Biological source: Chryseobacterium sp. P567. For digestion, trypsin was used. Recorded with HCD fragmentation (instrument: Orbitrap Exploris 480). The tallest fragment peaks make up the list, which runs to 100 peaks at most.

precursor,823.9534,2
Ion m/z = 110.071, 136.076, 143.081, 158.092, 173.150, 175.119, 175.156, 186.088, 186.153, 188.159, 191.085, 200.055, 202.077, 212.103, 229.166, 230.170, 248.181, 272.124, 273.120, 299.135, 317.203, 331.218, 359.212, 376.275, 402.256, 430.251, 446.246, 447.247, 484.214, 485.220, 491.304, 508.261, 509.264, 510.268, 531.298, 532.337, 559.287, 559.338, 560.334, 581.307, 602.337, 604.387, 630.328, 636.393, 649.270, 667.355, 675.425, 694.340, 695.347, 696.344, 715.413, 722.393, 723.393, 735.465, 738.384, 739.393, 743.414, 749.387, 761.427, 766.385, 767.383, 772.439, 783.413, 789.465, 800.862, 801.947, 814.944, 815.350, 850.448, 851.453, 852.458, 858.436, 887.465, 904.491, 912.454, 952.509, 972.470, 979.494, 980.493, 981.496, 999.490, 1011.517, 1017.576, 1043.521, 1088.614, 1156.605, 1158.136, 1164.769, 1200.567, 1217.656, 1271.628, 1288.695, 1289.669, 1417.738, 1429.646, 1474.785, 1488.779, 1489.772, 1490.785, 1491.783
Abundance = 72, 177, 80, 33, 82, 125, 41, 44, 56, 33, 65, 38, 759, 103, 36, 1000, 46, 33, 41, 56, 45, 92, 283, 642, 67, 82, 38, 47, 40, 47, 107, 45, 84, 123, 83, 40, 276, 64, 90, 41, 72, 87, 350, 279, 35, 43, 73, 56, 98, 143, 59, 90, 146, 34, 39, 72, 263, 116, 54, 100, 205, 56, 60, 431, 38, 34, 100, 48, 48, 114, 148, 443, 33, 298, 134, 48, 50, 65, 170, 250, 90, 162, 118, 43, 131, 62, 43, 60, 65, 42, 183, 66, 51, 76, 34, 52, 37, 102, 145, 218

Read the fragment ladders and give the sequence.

The precursor at m/z 823.9534 with charge 2+ has a neutral mass of 1645.892 Da.

y ladder, read from the C-terminal end, beginning with water plus a proton (19.018):
y1 376.275: +357.257 = K(+229.16)
y2 491.304: +115.029 = D
y3 604.387: +113.083 = L/I
y4 675.425: +71.038 = A
y5 789.465: +114.040 = N
y6 904.491: +115.026 = tentatively D
y7 1017.576: +113.085 = L/I
y8 1088.614: +71.038 = A
y9 1217.656: +129.042 = E
y10 1288.695: +71.039 = A
Spacing between the final y ion and MH+: 358.20 = E with the terminal +229.16

b-ion ladder, read starting at the N-terminus, from a single proton (1.007):
b1 359.212: +358.205 = E with the terminal +229.16
b2 430.251: +71.039 = A
b3 559.287: +129.036 = E
b4 630.328: +71.041 = A
b5 743.414: +113.086 = L/I
b6 858.436: +115.022 = tentatively D
b8 1043.521: +185.085 = a gap that may be A + N, or G + Q (this step gives no order)
b9 1156.605: +113.084 = L/I
b10 1271.628: +115.023 = D
MH+ - H2O - last b ion: 357.26 = K(+229.16)

Combined: [+229.1629]-EAEAL(115.022 Da)NALDK[+229.1629]. These steps give only the mass of each gap. Read L as L or I.

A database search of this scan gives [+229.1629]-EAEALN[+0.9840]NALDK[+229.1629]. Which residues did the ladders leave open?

115.022 Da is N[+0.9840], whose residues add up to 115.027.
Whole peptide: calculated 1645.893 Da, measured 1645.892.

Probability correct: 99%
Matched peaks: 376.275 [y_1] | 491.304 [y_2] | 604.387 [y_3] | 675.425 [y_4] | 789.465 [y_5] | 904.491 [y_6] | 1017.576 [y_7] | 1088.614 [y_8] | 1217.656 [y_9] | 1288.695 [y_10] | 359.212 [b_1] | 430.251 [b_2] | 559.287 [b_3] | 630.328 [b_4] | 743.414 [b_5] | 858.436 [b_6] | 1043.521 [b_8] | 1156.605 [b_9] | 1271.628 [b_10] | 772.439 [y_5-17] | 887.465 [y_6-17] | 331.218 [a_1] | 402.256 [a_2] | 531.298 [a_3] | 602.337 [a_4] | 715.413 [a_5] | 814.944 [p-18^2] | 272.124 [internal AEA] | 230.170 [whole tag]